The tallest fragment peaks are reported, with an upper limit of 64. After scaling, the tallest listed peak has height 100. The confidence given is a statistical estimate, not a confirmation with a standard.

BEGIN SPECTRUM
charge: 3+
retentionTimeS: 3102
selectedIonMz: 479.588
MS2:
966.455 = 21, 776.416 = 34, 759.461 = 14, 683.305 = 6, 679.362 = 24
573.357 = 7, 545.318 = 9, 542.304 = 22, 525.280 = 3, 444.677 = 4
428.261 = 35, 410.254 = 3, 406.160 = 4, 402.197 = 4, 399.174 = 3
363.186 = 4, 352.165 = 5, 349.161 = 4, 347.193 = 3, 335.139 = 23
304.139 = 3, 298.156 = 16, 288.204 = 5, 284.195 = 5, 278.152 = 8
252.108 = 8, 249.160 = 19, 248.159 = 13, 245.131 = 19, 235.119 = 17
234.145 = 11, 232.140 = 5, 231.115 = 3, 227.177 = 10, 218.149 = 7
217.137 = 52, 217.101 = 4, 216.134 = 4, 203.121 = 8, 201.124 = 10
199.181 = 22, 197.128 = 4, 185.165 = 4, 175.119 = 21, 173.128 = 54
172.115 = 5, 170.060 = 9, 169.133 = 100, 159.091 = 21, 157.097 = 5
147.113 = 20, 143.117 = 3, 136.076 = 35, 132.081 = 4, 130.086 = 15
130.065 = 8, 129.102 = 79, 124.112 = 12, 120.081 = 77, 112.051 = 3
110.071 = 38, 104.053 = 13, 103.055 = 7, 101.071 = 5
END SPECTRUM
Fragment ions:
175.12 y1
232.14 y2
428.26 y4
542.30 y5
679.36 y6
776.42 y7
966.46 y9
245.13 b2
410.25 y4-H2O
525.28 y5-NH3
217.14 a2
349.16 int. PHN
104.05 Imm-M
110.07 Imm-H
Sequence: LMILCSPHNPVGR
Chance of being right: 0.99
Modifications: none; Chemical formula: C62H105N19O16S2; Calculated monoisotopic mass: 1435.7428 Da; Backbone bonds with an ion: 8 of 12; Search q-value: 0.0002; Protein's organism: Priestia megaterium; Residues the ladder does not order: L1-M2, C5-S6, P10-V11

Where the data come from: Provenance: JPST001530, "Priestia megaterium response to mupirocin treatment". Biological source: Priestia megaterium NBRC 15308 = ATCC 14581. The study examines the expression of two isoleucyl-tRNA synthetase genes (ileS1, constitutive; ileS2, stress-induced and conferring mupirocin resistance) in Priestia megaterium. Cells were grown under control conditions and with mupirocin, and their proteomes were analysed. Sample details: strain: NBRC 15308 (ATCC 14581). Digest: trypsin. The experiment used Q Exactive as its mass spectrometer.